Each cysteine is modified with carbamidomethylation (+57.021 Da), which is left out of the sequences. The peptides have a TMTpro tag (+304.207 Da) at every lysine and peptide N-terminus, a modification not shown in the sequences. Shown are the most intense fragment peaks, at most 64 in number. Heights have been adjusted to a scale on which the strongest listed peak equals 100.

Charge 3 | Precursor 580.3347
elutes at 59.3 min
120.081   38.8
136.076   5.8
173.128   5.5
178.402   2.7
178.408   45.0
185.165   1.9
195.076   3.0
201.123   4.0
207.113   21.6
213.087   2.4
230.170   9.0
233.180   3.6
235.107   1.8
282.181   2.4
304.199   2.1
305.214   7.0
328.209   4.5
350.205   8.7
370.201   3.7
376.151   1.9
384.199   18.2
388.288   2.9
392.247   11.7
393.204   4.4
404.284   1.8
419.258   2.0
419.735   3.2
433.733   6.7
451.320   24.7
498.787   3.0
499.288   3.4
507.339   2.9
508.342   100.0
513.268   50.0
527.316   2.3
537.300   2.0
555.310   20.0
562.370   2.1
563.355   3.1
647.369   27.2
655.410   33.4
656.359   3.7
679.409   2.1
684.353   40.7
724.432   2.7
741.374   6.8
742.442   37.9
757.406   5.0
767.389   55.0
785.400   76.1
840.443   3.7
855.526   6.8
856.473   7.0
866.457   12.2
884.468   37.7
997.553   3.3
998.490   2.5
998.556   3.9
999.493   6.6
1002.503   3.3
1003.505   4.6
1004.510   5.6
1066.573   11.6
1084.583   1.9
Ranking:
  SYETVLSFGK, 0.99
PTMs: only the fixed ones
Molecular formula: C68[13C]14H129N13[15N]4O23
Precursor error: +1.4 ppm
Source protein: Receptor expression-enhancing protein 4 (REEP4, Q9H6H4)
Organism: Homo sapiens
Order not shown by the fragments: none
Interpreted peaks:
- 120.081: immonium F
- 136.076: immonium Y
- 173.128: internal TV-CO
- 201.123: internal TV
- 207.113: internal SF-CO
- 235.107: internal SF
- 305.214: intact tag
- 328.209: y3^2+
- 392.247: b1
- 419.258: y5-H2O^2+
- 451.320: y1
- 508.342: y2
- 527.316: a2
- 537.300: b2-H2O
- 555.310: b2
- 655.410: y3
- 656.359: a3
- 684.353: b3
- 724.432: y4-H2O
- 742.442: y4
- 757.406: a4
- 767.389: b4-H2O
- 785.400: b4
- 855.526: y5
- 856.473: a5
- 866.457: b5-H2O
- 884.468: b5
- 997.553: b6
- 998.556: b6 isotope
- 1066.573: b7-H2O
- 1084.583: b7

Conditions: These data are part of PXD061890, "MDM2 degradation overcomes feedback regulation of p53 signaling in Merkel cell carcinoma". Sample: Homo sapiens. Digest: trypsin. Mass spectrometer: Orbitrap Fusion Lumos. Fragmentation method: HCD.